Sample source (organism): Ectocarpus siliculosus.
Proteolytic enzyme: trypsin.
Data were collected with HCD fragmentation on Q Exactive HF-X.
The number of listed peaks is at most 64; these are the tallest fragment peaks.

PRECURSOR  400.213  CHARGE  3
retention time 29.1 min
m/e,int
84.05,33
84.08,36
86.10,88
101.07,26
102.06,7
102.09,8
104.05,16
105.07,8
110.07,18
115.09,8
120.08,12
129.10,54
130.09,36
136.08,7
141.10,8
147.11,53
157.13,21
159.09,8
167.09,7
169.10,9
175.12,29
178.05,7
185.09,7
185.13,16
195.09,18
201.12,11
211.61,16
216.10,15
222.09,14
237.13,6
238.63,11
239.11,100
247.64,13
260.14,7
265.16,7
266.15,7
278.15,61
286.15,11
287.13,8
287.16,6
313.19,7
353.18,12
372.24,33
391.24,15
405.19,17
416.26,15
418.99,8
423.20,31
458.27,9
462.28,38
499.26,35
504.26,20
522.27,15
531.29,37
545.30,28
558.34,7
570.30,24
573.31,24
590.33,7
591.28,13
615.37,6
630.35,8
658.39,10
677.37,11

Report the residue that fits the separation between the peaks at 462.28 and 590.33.
The difference is 128.05, which corresponds to glutamine (Q), residue mass 128.06.

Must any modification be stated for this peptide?
No modification to report.

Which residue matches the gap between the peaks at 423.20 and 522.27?
The difference is 99.07, which corresponds to valine (V), residue mass 99.07.

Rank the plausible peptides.
THPSVSQAIMK (99%)

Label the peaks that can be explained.
immonium Q-NH3 = 84.05, immonium K-NH3 = 84.08, immonium L/I = 86.10, immonium Q = 101.07, immonium M = 104.05, immonium H = 110.07, y_1-H2O = 129.10, y_1-NH3 = 130.09, y_1 = 147.11, AI-CO internal = 157.13, PS internal = 185.09, AI internal = 185.13, SQ internal = 216.10, b_2 = 239.11, y_2-H2O = 260.14, y_2 = 278.15, SQA internal = 287.13, y_5-NH3 2+ = 287.16, QAI internal = 313.19, y_3 = 391.24, b_4-H2O = 405.19, b_4 = 423.20, y_4 = 462.28, b_5-H2O = 504.26, b_5 = 522.27, y_5-NH3 = 573.31, y_5 = 590.33, b_6-H2O = 591.28, y_6 = 677.37

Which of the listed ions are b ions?
b2, b4 and b5.

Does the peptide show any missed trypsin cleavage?
Zero missed sites.

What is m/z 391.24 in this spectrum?
Identity of m/z 391.24: y_3 - the last 3 residues (IMK), charge 1+.

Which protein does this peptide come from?
60S ribosomal protein L28, putative (Esi_0168_0020, D8LGI5), residues 98 to 108.